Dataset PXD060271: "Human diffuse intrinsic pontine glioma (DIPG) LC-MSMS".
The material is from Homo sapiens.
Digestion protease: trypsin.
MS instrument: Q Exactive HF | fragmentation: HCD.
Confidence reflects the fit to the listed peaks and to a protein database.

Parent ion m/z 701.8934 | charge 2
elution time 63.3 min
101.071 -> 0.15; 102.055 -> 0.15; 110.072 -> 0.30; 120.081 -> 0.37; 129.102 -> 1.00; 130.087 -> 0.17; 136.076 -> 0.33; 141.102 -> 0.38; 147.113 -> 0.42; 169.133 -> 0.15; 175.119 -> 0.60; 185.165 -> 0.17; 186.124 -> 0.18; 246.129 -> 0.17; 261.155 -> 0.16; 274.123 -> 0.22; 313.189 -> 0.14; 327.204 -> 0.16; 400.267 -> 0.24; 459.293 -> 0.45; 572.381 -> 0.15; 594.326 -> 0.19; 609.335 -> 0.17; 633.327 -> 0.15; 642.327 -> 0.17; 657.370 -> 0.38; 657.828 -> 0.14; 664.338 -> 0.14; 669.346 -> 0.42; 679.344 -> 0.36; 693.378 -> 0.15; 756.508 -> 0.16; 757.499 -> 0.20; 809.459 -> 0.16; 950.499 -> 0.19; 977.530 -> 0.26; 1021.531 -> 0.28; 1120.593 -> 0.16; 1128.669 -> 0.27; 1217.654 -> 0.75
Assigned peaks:
- F immonium, 120.081
- y1-H2O, 129.102
- y1-NH3, 130.087
- y1, 147.113
- y2, 261.155
- AGAL internal, 313.189
- y5, 594.326
- y12++, 609.335
- prec-NH3++, 693.378
- b8, 809.459
- y9, 950.499
- b10-H2O, 977.530
- y10, 1021.531
- y11, 1120.593
- y12, 1217.654
Potential peptides:
1) K[+57.0215]PVAGALDVSFNK, probability 75%
2) [+57.0215]-KPVAGALDVSFNK, probability 15%
Positional isomers that this scan does not fully resolve.
From protein: COP9 signalosome complex subunit 8 (COPS8, Q99627) | Protein's organism: Homo sapiens